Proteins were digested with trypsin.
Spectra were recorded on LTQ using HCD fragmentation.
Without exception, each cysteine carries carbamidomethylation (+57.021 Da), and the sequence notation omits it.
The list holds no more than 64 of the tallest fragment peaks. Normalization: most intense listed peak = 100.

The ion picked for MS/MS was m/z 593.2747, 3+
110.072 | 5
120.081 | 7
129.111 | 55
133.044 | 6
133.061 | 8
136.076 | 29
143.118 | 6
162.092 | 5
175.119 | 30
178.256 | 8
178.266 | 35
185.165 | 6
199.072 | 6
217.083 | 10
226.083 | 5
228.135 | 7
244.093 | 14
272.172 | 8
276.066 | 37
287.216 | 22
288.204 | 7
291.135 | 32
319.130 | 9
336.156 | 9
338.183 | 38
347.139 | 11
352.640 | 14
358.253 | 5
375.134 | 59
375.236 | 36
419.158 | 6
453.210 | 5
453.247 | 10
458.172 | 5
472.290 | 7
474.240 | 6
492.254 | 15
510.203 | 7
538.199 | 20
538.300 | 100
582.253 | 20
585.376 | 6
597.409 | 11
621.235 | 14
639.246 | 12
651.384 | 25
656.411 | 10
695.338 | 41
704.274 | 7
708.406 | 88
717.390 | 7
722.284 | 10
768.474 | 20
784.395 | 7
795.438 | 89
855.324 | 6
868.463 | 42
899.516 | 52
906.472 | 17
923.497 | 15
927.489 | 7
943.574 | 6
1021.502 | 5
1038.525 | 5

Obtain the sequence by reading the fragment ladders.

The precursor at m/z 593.2747, charge 3+, has a neutral mass of 1776.802 Da.

Take water plus a proton (19.018) as the start and read the y series from the C-terminus:
y1 175.119: +156.101 = R
y2 288.204: +113.085 = L/I
y3 375.236: +87.032 = S
y4 538.300: +163.064 = Y
y5 651.384: +113.084 = L/I
y6 708.406: +57.022 = G
y7 795.438: +87.032 = S
y8 923.497: +128.059 = Q
y9 1038.525: +115.028 = D
MH+ exceeds the last y ion by 739.28, corresponding to a gap, not read here

b ladder (N-terminus first), start = proton (1.007):
b2 276.066: +275.059 = a mass that would fit C(+57.02) + D
b3 375.134: +99.068 = V
b4 538.199: +163.065 = Y
b5 639.246: +101.047 = T
b7 855.324: +216.078 = a mass that would fit D + T, or E + S

Across the two ladders, b 639.246 to the complement of y 1038.525: 101.05 = T

That gives [275.059]VYTTDQSGLYSLR; these steps do not settle the rest. L is written for L/I.

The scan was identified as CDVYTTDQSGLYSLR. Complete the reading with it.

- C(+57.02)D: calculated 275.058, observed 275.059
Peptide mass: 1776.799 Da (calculated).

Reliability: almost certain, 99%
Marked peaks: {"y1 +R": 175.119, "y2 +L": 288.204, "y3 +S": 375.236, "y4 +Y": 538.300, "y5 +L": 651.384, "y6 +G": 708.406, "y7 +S": 795.438, "y8 +Q": 923.497, "y9 +D": 1038.525, "b2 +CD": 276.066, "b3 +V": 375.134, "b4 +Y": 538.199, "b5 +T": 639.246, "b7 +TD": 855.324, "y8-NH3": 906.472, "y8-H2O^2+": 453.247, "y9-NH3": 1021.502, "b5-H2O": 621.235, "b6-H2O": 722.284, "a1": 133.044, "a3": 347.139, "a4": 510.203, "internal TD-H2O": 199.072, "internal TD": 217.083, "internal DQ": 244.093, "imm. Y": 136.076}